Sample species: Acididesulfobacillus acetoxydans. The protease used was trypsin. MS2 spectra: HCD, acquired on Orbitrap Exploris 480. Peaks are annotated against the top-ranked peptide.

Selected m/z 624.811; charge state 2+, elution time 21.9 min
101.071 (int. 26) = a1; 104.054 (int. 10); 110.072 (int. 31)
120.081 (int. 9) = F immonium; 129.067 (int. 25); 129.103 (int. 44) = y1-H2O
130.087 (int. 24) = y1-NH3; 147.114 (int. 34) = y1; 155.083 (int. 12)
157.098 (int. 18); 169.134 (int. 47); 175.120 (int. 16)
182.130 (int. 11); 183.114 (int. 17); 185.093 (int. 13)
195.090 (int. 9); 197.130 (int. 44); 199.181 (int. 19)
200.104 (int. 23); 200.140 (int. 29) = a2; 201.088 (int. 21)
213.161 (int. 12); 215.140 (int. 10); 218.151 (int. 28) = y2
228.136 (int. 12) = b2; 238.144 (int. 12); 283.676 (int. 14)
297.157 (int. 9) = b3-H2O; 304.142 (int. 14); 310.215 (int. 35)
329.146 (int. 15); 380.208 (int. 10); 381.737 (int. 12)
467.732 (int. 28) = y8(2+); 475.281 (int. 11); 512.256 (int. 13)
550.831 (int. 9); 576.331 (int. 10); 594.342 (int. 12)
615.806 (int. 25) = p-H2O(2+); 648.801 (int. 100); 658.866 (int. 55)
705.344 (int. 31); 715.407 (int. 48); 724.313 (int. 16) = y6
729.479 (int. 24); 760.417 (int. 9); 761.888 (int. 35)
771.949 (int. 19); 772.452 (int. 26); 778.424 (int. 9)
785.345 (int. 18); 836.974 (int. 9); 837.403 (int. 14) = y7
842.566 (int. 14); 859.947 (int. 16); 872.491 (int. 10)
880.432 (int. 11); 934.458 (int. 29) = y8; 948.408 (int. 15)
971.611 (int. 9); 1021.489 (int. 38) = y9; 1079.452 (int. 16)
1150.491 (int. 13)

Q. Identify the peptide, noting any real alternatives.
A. {"QVSPLDDEFAK": "high, 99%"}

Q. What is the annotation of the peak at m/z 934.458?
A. Ion y8 is the peak at m/z 934.458: the last 8 residues (PLDDEFAK), charge 1+.

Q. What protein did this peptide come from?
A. Trigger factor (tig, A0A8S0Y1G2), residues 246 to 256.

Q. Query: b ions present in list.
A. b2.